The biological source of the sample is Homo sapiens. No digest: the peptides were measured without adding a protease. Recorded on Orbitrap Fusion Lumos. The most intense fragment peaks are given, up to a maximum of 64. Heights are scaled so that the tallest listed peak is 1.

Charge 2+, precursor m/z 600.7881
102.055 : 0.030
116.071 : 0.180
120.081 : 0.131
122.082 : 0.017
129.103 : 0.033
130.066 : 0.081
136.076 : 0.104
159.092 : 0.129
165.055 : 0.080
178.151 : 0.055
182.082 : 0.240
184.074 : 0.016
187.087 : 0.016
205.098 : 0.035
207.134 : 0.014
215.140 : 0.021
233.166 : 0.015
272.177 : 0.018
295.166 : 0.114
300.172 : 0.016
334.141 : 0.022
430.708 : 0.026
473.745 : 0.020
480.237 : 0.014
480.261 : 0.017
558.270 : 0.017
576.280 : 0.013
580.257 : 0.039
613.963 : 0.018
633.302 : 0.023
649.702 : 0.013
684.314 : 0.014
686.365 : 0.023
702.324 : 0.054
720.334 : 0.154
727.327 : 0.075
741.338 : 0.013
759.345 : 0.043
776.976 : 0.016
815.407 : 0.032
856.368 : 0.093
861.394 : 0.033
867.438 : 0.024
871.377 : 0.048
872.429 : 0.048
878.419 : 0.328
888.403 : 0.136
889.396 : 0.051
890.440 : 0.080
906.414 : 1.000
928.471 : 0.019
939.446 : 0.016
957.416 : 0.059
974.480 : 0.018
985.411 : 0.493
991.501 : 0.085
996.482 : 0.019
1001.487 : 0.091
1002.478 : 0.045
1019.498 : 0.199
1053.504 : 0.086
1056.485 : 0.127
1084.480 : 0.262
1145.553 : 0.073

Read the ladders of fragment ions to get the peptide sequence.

Since the precursor at m/z 600.7881 has charge 2+, its neutral mass is 1199.562 Da.

The y ladder begins at 19.018 (water plus a proton) and is read from the C-terminus:
y1 182.082: +163.064 = Y
y2 295.166: +113.084 = L/I
y(n) 867.438: +572.272 = residues not identified by this step
y(n) 996.482: +129.044 = E
y(n) 1053.504: +57.022 = G
Last y ion to MH+: 147.06 = F

b ions, from the N-terminus, starting at a proton (1.007):
b2 205.098: +204.091 = a gap that fits F + G (order open)
b3 334.141: +129.043 = E
b5 576.280: +242.139 = a gap that fits E + L/I, or K + N (order open)
b6 633.302: +57.022 = G
b7 720.334: +87.032 = S
b8 906.414: +186.080 = W
b9 1019.498: +113.084 = L/I
Delta (MH+ - H2O - last b): 163.06 = Y

Sequence with mass gaps: FGE[gap 242.139]GSWLY. L stands for leucine or isoleucine, which have the same mass.

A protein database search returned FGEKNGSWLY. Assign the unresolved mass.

Gap 242.139 -> KN (242.138)
Peptide mass: 1199.561 Da (calculated).

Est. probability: 0.99
Peak identities:
  906.414 b8
  878.419 a8
  182.082 y1
  1019.498 b9
  720.334 b7
  888.403 b8-H2O
  120.081 immonium F
  159.092 immonium W
  295.166 y2
  136.076 immonium Y
  1001.487 b9-H2O
  1053.504 y9
  991.501 a9
  702.324 b7-H2O
  889.396 b8-NH3
  1002.478 b9-NH3
  205.098 b2
  102.055 immonium E
  867.438 y7
  633.302 b6
  334.141 b3
  996.482 y8
  272.177 internal WL-CO
  558.270 b5-H2O
  300.172 internal WL
  187.087 b2-H2O
  576.280 b5